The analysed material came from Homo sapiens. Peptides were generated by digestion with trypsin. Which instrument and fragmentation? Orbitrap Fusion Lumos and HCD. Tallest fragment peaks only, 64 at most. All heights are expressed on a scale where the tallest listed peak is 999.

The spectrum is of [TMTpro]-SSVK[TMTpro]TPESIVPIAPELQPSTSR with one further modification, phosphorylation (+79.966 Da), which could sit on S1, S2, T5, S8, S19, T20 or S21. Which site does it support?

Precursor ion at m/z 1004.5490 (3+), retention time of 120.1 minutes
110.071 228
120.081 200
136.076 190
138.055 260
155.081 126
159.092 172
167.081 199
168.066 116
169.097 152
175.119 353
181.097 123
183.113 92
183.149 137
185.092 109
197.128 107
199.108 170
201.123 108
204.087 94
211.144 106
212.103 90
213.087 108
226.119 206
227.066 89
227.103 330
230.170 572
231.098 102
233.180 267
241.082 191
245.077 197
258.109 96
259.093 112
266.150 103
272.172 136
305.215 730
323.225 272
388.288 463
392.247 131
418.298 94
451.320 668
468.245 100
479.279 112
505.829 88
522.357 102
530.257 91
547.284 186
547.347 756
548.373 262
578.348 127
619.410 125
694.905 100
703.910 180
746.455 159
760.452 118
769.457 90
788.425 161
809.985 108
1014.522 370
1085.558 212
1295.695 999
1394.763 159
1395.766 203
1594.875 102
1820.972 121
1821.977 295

Fits T5, not S2: b2 at 479.279, b4++ at 505.829 and b3 at 578.348. Placement on T5 fits y15 at 1594.875 and y17 at 1820.972; placement on S8 does not. Ion(s) b1 at 392.247, b2 at 479.279 and b3 at 578.348: match for T5, no match for S1. Assigned site T5: [TMTpro]-SSVK[TMTpro]T[Phospho]PESIVPIAPELQPSTSR.

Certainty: 99%
Peak labels: 175.119 [y1], 305.215 [tag ion], 392.247 [b1], 468.245 [PELQ internal], 479.279 [b2], 505.829 [b4++], 530.257 [y5-NH3], 547.284 [y5], 547.347 [b5-H3PO4++], 578.348 [b3], 619.410 [SVK[TMTpro] internal], 703.910 [b8-H3PO4++], 760.452 [b9-H3PO4++], 788.425 [y7], 809.985 [b10-H3PO4++], 1014.522 [y9], 1085.558 [y10], 1295.695 [y12], 1394.763 [y13], 1395.766 [y13 M+1], 1594.875 [y15], 1820.972 [y17]